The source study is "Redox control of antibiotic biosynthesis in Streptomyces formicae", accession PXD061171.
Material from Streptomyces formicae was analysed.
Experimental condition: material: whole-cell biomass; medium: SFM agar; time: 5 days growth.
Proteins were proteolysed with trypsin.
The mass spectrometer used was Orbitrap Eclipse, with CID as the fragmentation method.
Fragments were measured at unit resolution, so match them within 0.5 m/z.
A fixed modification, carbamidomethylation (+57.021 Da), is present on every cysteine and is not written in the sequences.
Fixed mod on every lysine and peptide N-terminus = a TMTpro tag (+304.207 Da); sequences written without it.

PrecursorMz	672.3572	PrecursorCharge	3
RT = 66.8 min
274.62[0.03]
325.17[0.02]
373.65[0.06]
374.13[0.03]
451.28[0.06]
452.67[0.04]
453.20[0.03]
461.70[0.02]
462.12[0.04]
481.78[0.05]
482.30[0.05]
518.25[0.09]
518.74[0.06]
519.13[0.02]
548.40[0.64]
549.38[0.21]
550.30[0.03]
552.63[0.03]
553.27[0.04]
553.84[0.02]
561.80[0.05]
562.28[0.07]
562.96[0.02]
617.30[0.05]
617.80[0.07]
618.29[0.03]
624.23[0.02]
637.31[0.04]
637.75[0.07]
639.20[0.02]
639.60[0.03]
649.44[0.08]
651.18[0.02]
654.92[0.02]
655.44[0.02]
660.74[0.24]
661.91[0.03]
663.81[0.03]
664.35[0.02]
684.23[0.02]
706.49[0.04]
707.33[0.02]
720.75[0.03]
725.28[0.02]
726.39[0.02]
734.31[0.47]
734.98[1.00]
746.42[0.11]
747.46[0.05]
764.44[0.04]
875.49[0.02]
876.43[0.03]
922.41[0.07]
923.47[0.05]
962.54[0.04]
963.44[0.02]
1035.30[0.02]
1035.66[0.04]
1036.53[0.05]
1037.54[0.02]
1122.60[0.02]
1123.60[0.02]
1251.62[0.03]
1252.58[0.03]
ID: ACGLSELSEDTPK [secure, 99%]
Calculated monoisotopic mass: 2014.0538 Da
Taxon: Streptomyces formicae
Precursor neutral mass: 2014.050 Da
Peak annotations: y1 = 451.28, b7^2 or b2-H2O = 518.25, y2 = 548.40, y2 13C = 549.38, b8^2 = 561.80, y3 = 649.44, y9^2 = 655.44, b4 = 706.49, b4 13C = 707.33, b11^2 = 734.31, y4-H2O = 746.42, y4 = 764.44, y5-H2O = 875.49, b6 = 922.41, b6 13C = 923.47, b7 = 1035.66, b8 = 1122.60, b9 = 1251.62